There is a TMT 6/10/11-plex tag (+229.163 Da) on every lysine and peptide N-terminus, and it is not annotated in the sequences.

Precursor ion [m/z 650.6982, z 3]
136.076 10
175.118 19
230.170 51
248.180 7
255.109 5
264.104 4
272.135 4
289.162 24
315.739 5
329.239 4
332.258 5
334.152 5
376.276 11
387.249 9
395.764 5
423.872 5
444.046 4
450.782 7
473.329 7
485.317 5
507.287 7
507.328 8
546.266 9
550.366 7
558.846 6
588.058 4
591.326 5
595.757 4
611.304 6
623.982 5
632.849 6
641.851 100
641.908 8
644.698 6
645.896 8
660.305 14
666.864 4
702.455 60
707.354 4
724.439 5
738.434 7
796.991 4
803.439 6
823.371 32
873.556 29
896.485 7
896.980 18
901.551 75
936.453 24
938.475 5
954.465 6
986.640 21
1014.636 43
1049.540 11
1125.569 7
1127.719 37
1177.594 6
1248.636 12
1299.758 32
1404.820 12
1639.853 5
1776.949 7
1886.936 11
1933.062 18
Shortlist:
- KDAQILYNAGENR: 99%
Modified residues: only the fixed ones
Molecular formula: C79[13C]8H142N22[15N]2O26
Monoisotopic mass: 1949.0736 Da
Share of listed intensity explained: 58%
Backbone bonds with an ion: 10 of 12
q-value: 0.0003
Source protein: Annexin (ANXA3, A0A8C0NQP9)
Residues: 249-261
Peak labels: 901.55 [b4], 702.46 [b2], 230.17 [tag ion], 1014.64 [b5], 1127.72 [b6], 823.37 [y7], 873.56 [a4], 936.45 [y8], 289.16 [y2], 986.64 [a5], 175.12 [y1], 660.31 [y6], 1248.64 [y11], 1404.82 [b8], 1049.54 [y9], 136.08 [imm Y], 387.25 [b3²⁺], 546.27 [y5], 645.90 [b7²⁺], 738.43 [b9²⁺], 644.70 [parent-H2O³⁺], 1177.59 [y10], 272.14 [y2-NH3]

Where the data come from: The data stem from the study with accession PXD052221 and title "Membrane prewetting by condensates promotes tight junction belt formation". Species sampled: Canis lupus familiaris. Experimental condition: strain: MDCK-II. Protease for the digest: trypsin. Note that the instrument was Orbitrap Fusion Lumos.